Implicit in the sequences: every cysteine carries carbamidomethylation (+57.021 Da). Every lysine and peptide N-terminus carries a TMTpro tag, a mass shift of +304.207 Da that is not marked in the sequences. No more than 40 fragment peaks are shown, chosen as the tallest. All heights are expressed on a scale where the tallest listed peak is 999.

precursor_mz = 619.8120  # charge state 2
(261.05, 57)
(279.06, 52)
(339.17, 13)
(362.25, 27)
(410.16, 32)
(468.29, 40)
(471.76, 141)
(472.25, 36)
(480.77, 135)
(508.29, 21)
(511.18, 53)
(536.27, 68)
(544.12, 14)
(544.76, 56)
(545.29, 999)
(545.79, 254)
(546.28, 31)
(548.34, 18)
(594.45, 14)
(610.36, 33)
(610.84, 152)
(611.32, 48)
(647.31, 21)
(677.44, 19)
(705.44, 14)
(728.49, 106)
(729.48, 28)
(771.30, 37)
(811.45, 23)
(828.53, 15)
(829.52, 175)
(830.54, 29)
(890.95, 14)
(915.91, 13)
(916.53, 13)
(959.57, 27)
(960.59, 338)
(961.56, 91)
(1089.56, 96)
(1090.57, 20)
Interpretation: YFLTMEM, 99%
PTMs: only the fixed ones; Formula: C51[13C]7H88N8[15N]2O15S2; Monoisotopic mass: 1237.6048 Da; Share of listed intensity explained: 39%; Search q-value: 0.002; Peptide ends: one end was not made by the enzyme; Stretches of unproven order: F2-L3
Marked peaks:
261.05  y2-H2O
279.06  y2
410.16  y3
468.29  b1
511.18  y4
610.84  p-H2O++
728.49  b3
729.48  b3 isotope
771.30  y6
811.45  b4-H2O
829.52  b4
830.54  b4 isotope
960.59  b5
961.56  b5 isotope
1089.56  b6
1090.57  b6 isotope

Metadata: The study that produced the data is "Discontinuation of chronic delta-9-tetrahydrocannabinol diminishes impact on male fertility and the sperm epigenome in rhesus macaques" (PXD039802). Sample origin: Macaca mulatta. Experimental condition: run type: fraction series; material: seminal fluid; mixed conditions: pre-THC, moderate THC, heavy THC and post-discontinuation samples plus pooled reference. Proteolytic enzyme: trypsin. MS instrument: Orbitrap Fusion. Fragment masses are of low resolution, good to about 0.5 m/z.